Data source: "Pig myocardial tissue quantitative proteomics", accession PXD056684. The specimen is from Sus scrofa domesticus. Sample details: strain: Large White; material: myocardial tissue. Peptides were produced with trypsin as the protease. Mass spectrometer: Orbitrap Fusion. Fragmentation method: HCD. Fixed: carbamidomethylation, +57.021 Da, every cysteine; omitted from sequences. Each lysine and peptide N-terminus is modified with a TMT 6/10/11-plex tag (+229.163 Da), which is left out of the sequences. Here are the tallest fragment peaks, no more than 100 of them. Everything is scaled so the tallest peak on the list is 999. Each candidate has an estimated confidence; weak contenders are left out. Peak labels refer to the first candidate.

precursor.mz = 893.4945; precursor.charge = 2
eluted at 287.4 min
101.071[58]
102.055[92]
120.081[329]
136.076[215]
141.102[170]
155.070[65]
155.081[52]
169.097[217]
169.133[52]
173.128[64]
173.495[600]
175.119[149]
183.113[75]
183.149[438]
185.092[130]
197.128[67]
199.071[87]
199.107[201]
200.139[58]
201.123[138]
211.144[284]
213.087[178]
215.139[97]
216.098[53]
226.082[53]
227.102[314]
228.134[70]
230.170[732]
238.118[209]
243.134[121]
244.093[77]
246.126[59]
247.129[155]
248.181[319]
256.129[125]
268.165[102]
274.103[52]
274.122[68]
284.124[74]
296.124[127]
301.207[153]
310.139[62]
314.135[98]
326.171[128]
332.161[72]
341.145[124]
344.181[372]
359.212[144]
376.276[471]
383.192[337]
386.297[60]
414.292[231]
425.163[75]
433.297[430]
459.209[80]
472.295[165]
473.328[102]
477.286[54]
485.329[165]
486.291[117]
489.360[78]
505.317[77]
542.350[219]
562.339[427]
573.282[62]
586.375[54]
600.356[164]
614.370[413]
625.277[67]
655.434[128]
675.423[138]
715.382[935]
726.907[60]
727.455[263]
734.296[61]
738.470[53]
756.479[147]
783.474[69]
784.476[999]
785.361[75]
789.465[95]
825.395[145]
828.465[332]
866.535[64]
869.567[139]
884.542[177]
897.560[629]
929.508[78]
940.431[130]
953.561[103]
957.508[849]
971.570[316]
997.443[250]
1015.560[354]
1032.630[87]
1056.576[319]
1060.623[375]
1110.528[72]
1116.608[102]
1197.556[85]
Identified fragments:
247.129	y2+ +LD
344.181	y3+ +P
459.209	y4+ +D
301.207	b1+ +A
414.292	b2+ +I
485.329	b3+ +A
614.370	b4+ +E
727.455	b5+ +L
784.476	b6+ +G
897.560	b7+ +I
1060.623	b8+ +Y
326.171	y3-H2O+
386.297	a2+
586.375	a4+
756.479	a6+
869.567	a7+
1032.630	a8+
268.165	internal PAV
332.161	internal YPA
383.192	internal PAVD
102.055	immonium E
136.076	immonium Y
230.170	cleaved tag
Best hit: AIAELGIYPAVDPLD [high, 99%]
Modifications: only the fixed ones
Chemical formula: C80[13C]4H133N16[15N]O25
Theoretical neutral mass: 1784.9763 Da
Error: -1.0 ppm
Share of listed intensity explained: 31%
Bonds covered: 11 of 14
Order not fixed by the main ion series: P9-V11, L14-D15